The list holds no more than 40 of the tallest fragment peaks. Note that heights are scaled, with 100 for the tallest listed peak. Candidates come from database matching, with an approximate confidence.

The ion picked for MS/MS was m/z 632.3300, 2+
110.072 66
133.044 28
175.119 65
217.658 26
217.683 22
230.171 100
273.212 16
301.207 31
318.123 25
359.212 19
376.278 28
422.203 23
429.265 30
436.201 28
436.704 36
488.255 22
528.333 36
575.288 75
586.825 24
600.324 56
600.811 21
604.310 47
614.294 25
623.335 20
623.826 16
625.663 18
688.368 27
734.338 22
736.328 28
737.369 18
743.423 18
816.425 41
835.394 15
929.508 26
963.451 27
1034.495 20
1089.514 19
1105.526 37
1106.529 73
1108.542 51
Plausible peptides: {"[TMT6plex]-AQVC[Carbamidomethyl]QLC[Carbamidomethyl]R": "99%"}
Elemental formula: C48[13C]4H91N16[15N]O15S2
Matched intensity: 37%
Backbone bonds with an ion: 7 of 7
Marked peaks:
  133.044 Imm-C(cam)
  175.119 y1
  230.171 intact tag
  273.212 a1
  301.207 b1
  318.123 y2-NH3
  429.265 b2
  528.333 b3
  688.368 b4
  736.328 y5
  816.425 b5
  835.394 y6
  929.508 b6
  963.451 y7

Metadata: The sample under study is from Rattus norvegicus. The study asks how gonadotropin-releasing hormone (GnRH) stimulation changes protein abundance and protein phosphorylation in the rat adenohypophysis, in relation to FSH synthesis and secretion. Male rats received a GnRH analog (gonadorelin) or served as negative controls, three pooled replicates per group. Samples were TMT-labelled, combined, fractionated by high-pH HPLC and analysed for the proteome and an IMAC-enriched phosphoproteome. Conditions of this sample: material: adenohypophysis; multiplexed conditions: negative control and GnRH (gonadorelin) treated. The proteins underwent trypsin digestion. Acquired on Q Exactive HF with HCD.